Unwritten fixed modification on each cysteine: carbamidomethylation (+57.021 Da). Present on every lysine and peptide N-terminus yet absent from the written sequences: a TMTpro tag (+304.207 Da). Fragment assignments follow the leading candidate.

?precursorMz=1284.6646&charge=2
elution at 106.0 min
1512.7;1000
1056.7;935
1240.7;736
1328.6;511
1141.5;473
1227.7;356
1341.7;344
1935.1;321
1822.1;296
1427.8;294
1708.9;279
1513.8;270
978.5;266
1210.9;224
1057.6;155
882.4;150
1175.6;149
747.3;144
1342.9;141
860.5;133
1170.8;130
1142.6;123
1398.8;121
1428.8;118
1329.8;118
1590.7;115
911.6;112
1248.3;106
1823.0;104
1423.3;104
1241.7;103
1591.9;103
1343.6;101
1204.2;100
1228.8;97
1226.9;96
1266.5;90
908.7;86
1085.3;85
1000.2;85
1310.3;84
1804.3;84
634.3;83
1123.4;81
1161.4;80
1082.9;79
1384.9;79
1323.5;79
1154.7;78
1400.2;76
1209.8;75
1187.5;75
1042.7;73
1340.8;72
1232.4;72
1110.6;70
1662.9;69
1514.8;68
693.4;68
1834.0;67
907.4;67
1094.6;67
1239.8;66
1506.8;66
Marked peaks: 1512.7 (b12+), 1056.7 (y10+), 1240.7 (b9+), 1328.6 (y13+), 1141.5 (b8+), 1227.7 (y12+), 1341.7 (b10+), 1935.1 (b16+), 1822.1 (b15+), 1427.8 (y14+), 1708.9 (b14+), 1513.8 (b12+ M+1), 978.5 (b7+), 1057.6 (y10+ M+1), 747.3 (y7+), 860.5 (y8+), 1170.8 (y11+), 1142.6 (b8+ M+1), 1398.8 (b11+), 1428.8 (y14+ M+1), 1329.8 (y13+ M+1), 1590.7 (y15+), 1823.0 (b15+ M+1), 1241.7 (b9+ M+1), 1591.9 (y15+ M+1), 1228.8 (y12+ M+1), 634.3 (y6+), 907.4 (b6+)
Ranking:
1) LASDESAYVTGNPVIIDGGWSL 90%
Mods: only the fixed ones; Bonds covered: 10 of 21; Protein match: Dehydrogenase/reductase SDR family member 6 (BDH2, Q9BUT1); Organism: Homo sapiens; Precursor neutral mass: 2567.315 Da; Order taken from the database: L1-S6, P13-V14, D17-L22

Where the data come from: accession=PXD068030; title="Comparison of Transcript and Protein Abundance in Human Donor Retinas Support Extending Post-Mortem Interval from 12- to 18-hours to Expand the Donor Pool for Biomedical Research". The analysed material came from Homo sapiens. Experimental condition: material: retina (macular punch inferior to fovea); mixed in multiplex: post-mortem interval 12 h and 18 h, 7 donors; fraction: high pH fraction 23% acetonitrile. Proteins were cut into peptides with trypsin. The spectra come from Orbitrap Eclipse, and fragmentation was by CID. Fragment m/z values are accurate only to about 0.5.